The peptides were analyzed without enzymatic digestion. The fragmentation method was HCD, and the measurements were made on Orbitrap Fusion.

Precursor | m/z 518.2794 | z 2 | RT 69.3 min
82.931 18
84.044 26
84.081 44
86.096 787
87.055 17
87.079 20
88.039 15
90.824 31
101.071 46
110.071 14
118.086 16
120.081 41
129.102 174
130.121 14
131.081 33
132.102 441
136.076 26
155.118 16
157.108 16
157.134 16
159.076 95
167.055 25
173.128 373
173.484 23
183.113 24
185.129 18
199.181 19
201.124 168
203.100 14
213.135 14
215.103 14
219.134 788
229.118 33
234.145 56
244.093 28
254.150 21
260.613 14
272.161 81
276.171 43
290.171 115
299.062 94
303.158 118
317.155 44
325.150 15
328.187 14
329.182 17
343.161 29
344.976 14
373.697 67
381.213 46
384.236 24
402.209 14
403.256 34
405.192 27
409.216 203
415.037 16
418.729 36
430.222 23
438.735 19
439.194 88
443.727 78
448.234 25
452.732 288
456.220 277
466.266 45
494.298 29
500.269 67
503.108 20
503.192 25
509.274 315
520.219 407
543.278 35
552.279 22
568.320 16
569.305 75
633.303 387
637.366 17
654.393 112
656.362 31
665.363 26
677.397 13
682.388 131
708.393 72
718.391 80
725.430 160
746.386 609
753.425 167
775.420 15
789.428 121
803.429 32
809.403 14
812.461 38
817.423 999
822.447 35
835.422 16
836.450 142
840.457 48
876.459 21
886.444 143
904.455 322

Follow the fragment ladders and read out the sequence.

Precursor m/z 518.2794, charge 2+, neutral mass 1034.544 Da.

y series, reading in from the C-terminus, initial value water plus a proton (19.018):
y1 132.102: +113.084 = L/I
y2 219.134: +87.032 = S
y3 290.171: +71.037 = A
y4 403.256: +113.085 = L/I
Gap between the last y ion and the whole peptide (MH+): 632.30 = residues not identified by this step

b ions read from the N-terminal end; the starting point is a proton (1.007):
b? 405.192: +404.185 = residues not identified by this step
b? 520.219: +115.027 = D
b? 633.303: +113.084 = L/I
b? 746.386: +113.083 = L/I
b? 817.423: +71.037 = A
b? 904.455: +87.032 = S
MH+ - H2O - last b ion: 113.09 = L/I

The steps fix [404.185 Da]DLLASL, where a mass stands for residues that they leave open. Leu and Ile weigh the same, so both are written L.

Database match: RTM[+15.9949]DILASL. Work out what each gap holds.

- RTM[+15.9949]: calculated 404.184, observed 404.185
The whole peptide comes to 1034.543 Da, against 1034.544 measured.

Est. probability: 99%
Ions assigned: imm(L/I) at 86.10, imm(D) at 88.04, int(AS-CO) at 131.08, y1 at 132.10, int(LA-CO) at 157.13, int(AS) at 159.08, int(LA) at 185.13, y2-H2O at 201.12, y2 at 219.13, int(DI) at 229.12, b4^2 at 260.61, y3-H2O at 272.16, y3 at 290.17, b5^2 at 317.16, b6^2 at 373.70, y4 at 403.26, b3 at 405.19, b7^2 at 409.22, b8-H2O^2 at 443.73, b8^2 at 452.73, b4-CH4SO at 456.22, b4-NH3 at 503.19, precursor-H2O^2 at 509.27, b4 at 520.22, b5-CH4SO at 569.31, b5 at 633.30, b6-CH4SO at 682.39, a6 at 718.39, b6 at 746.39, b7-CH4SO at 753.43, a7 at 789.43, b7 at 817.42, b8-CH4SO at 840.46, a8 at 876.46, b8-H2O at 886.44, b8 at 904.46